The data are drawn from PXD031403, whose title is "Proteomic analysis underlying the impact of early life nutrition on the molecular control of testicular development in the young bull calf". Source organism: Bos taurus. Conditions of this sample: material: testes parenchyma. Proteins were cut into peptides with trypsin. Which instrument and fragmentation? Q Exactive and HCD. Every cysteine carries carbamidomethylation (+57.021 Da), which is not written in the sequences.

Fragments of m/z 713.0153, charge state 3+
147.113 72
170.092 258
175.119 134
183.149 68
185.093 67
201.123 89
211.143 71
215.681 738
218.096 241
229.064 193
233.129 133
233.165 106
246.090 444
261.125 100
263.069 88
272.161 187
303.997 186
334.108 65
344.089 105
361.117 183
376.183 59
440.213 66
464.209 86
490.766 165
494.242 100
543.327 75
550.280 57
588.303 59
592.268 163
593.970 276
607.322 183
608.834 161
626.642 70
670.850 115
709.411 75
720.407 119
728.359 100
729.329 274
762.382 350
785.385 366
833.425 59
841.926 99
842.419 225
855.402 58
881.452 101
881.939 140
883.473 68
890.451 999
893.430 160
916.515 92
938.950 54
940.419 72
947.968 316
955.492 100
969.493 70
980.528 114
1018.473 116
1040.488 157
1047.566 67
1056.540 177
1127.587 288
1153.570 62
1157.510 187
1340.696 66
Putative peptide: FLESHLDDAEPYLLTM[Oxidation]AR
Confidence in the match: 0.99
Modifications: oxidation on M16
Molecular formula: C95H145N23O31S
Theoretical neutral mass: 2136.0198 Da
Backbone bonds with an ion: 9 of 17
Protein: Telomeric repeat-binding factor 2 (TERF2, A0AAA9SI19)
Position in protein: 306-323
Protein's organism: Bos taurus
Peak identities: 175.119 = y1; 233.165 = a2; 490.766 = y8^2; 494.242 = y4; 543.327 = y5-64; 607.322 = y5; 720.407 = y6; 762.382 = y13^2; 842.419 = b7; 883.473 = y7; 938.950 = y16^2; 980.528 = y8; 1157.510 = b10
Further peaks fit a co-eluting peptide: NMDPLNDNVATLLHQSSDR, 3+, precursor 714.01. Ions: 246.090 = b2; 361.117 = b3; 464.209 = y4; 592.268 = y5; 729.329 = y6; 955.492 = y8; 1056.540 = y9; 1127.587 = y10; 1340.696 = y12